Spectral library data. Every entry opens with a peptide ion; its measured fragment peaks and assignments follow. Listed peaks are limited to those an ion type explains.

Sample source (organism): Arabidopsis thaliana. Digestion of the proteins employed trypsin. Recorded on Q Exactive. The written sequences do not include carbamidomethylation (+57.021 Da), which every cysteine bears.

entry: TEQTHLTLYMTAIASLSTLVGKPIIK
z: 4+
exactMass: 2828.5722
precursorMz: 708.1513
peaks:
- MZ: 201.124
  int: 7
  ann: "int SL"
- MZ: 203.103
  int: 17
  ann: "a2+"
- MZ: 211.144
  int: 19
  ann: "int PI"
- MZ: 215.139
  int: 3
  ann: "int LT"
- MZ: 231.098
  int: 7
  ann: "b2+"
- MZ: 254.151
  int: 19
  ann: "int IAS-H2O"
- MZ: 260.196
  int: 23
  ann: "y2+"
- MZ: 272.160
  int: 7
  ann: "int IAS"
- MZ: 324.228
  int: 12
  ann: "int PII"
- MZ: 470.335
  int: 100
  ann: "y4+"
- MZ: 569.268
  int: 4
  ann: "a5+"
- MZ: 597.260
  int: 21
  ann: "b5+"
- MZ: 598.431
  int: 3
  ann: "y5+"
- MZ: 655.451
  int: 85
  ann: "y6+"
- MZ: 663.930
  int: 12
  ann: "y13++"
- MZ: 710.349
  int: 42
  ann: "b6+"
- MZ: 754.518
  int: 75
  ann: "y7+"
- MZ: 793.384
  int: 49
  ann: "b7-H2O+"
- MZ: 811.396
  int: 54
  ann: "b7+"
- MZ: 867.604
  int: 33
  ann: "y8+"
- MZ: 906.473
  int: 63
  ann: "b8-H2O+"
- MZ: 924.480
  int: 68
  ann: "b8+"
- MZ: 968.653
  int: 30
  ann: "y9+"
- MZ: 1055.685
  int: 58
  ann: "y10+"
- MZ: 1069.523
  int: 6
  ann: "b9-H2O+"
- MZ: 1087.543
  int: 64
  ann: "b9+"
- MZ: 1218.582
  int: 6
  ann: "b10+"
- MZ: 1326.842
  int: 20
  ann: "y13+"
Confidence: confident